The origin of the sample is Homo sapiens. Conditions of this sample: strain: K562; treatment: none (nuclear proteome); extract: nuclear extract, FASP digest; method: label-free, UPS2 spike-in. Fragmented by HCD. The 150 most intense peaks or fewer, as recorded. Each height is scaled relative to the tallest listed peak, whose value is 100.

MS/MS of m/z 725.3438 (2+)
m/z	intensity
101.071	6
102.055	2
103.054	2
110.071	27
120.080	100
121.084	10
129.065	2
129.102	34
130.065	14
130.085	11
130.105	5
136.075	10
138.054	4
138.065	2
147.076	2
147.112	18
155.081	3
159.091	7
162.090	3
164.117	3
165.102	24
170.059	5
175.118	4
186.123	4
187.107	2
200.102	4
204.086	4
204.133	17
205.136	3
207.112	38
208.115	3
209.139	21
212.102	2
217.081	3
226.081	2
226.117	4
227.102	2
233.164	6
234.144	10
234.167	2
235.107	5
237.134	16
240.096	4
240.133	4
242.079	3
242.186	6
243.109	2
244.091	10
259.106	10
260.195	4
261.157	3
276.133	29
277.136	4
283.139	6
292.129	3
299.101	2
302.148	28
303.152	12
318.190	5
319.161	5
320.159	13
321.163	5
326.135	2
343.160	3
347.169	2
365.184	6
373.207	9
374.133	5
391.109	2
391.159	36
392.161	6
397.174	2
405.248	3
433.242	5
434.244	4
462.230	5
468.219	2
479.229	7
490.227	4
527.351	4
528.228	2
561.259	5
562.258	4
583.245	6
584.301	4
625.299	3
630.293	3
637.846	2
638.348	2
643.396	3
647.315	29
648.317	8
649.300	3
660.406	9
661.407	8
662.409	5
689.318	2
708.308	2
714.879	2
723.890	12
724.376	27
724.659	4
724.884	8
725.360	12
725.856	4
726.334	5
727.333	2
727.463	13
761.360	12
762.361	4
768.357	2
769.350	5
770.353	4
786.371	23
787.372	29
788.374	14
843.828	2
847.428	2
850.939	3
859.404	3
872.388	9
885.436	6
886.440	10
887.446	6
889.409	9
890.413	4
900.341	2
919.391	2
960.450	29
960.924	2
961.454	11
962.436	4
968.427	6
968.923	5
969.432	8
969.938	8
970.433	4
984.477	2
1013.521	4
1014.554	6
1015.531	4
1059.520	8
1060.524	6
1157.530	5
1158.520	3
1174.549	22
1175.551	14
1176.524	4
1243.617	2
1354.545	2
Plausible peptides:
- FQDVAQNPANMSK: secure
Modifications: none | Formula: C61H96N18O21S | Calculated monoisotopic mass: 1448.6718 Da | Share of listed intensity explained: 42%
Matched peaks: y1 147.11, y2 234.14, y3 365.18, y4 479.23, y6 647.32, y7 761.36, y8 889.41, y9 960.45, y10 1059.52, y11 1174.55, b2 276.13, b3 391.16, b4 490.23, b5 561.26, b6 689.32, y1-H2O 129.10, y1-NH3 130.09, y3-H2O 347.17, y6-NH3 630.29, y8-NH3 872.39, y11-NH3 1157.53, b2-NH3 259.11, b3-NH3 374.13, a4 462.23, int(NPA) 283.14, int(QDV) 343.16, imm. Q 101.07, imm. F 120.08, imm. F M+1 121.08, y1-H2O M+1 130.11, b2 M+1 277.14, b3 M+1 392.16, b5 M+1 562.26, y6 M+1 648.32, y7 M+1 762.36, y8 M+1 890.41, y9 M+1 961.45, y10 M+1 1060.52, y11 M+1 1175.55